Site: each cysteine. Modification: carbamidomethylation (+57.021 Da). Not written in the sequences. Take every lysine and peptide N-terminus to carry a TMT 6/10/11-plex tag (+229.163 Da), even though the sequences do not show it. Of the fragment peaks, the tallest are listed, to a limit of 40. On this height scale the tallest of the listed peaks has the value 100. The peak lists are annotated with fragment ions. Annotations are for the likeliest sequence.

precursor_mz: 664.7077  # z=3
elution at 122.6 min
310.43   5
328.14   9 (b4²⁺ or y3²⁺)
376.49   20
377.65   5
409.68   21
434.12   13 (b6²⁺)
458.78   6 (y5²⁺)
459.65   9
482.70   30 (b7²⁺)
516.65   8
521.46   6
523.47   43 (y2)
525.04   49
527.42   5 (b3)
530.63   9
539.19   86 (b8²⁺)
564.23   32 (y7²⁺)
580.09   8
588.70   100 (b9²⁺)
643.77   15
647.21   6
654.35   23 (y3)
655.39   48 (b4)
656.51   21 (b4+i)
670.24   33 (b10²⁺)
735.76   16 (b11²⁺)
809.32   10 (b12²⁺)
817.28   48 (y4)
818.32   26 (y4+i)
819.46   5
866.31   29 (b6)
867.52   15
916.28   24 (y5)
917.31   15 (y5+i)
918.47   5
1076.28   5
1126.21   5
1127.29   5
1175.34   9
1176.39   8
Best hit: TPVQPNPIVYMM(ox)K, probability 98%
Formula: C85[13C]8H152N18[15N]2O23S2; Calculated mass: 1991.0990 Da; Error: +1.2 ppm; Intensity explained: 74%; Bonds covered: 9 of 12; Protein match: NADH dehydrogenase [ubiquinone] 1 beta subcomplex subunit 10 (NDUFB10, O96000); Residues whose order the peaks leave open: T1-V3, P5-N6

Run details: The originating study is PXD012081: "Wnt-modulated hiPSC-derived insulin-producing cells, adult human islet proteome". The material is from Homo sapiens. The sample: run type: fraction series; material: hiPSC-derived pancreatic endocrine cells and adult pancreatic islets (mixed in TMT pool); extract: basic pH reversed-phase peptide fraction. Enzyme used for proteolysis: trypsin. Data were collected with CID fragmentation on Orbitrap Fusion. MS2 resolution: low (0.5 m/z tolerance).